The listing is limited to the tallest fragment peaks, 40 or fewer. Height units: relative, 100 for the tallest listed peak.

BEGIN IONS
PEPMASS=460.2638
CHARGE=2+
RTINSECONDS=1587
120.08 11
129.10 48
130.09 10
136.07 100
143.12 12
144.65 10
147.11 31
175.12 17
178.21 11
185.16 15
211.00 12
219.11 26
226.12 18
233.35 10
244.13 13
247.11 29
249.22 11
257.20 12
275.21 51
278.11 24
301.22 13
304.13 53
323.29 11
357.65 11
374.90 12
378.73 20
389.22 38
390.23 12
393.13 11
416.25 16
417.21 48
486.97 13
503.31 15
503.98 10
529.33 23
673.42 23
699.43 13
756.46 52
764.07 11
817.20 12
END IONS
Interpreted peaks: no assignments
Putative IDs: no reliable match

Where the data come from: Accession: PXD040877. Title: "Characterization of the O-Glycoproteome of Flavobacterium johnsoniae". Origin (species): Flavobacterium johnsoniae UW101. Recorded for this sample: strain: UW101; material: soluble fraction; extract: SDS-PAGE gel bands, trypsin digest. The digesting enzyme was trypsin. Instrument: Orbitrap Fusion Lumos.